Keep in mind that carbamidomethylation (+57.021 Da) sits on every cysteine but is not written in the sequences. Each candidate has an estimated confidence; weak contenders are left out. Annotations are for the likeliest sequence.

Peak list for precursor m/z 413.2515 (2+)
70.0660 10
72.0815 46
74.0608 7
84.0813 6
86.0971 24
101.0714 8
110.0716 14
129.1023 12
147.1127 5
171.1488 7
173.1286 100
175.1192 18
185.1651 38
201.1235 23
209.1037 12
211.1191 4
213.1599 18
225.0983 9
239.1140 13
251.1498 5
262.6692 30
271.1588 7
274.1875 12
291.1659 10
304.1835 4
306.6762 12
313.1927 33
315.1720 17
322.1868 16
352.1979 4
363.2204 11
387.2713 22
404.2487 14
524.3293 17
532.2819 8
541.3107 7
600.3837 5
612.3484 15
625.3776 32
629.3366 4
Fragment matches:
| m/z | ion |
|---|---|
| 175.12 | y1 |
| 274.19 | y2 |
| 387.27 | y3 |
| 524.33 | y4 |
| 262.67 | y4^2 |
| 625.38 | y5 |
| 313.19 | y5^2 |
| 201.12 | b2 |
| 74.06 | a1 |
| 173.13 | a2 |
| 404.25 | parent-H2O^2 |
| 185.17 | LV-CO internal |
| 211.12 | TH-CO internal |
| 213.16 | LV internal |
| 239.11 | TH internal |
| 251.15 | HL internal |
| 352.20 | THL internal |
| 72.08 | imm(V) |
| 86.10 | imm(L/I) |
| 110.07 | imm(H) |
Candidates, best first:
* TVTHLVR, probability 99%
Precursor error: +1.9 ppm
Share of listed intensity explained: 72%
Backbone bonds with an ion: 5 of 6
Protein's organism: Frankia alni
Stretches of unproven order: T1-V2

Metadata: The sample comes from Frankia alni ACN14a. Experimental condition: strain: ACN14a. Enzyme used for proteolysis: trypsin. The instrument in this experiment was Q Exactive.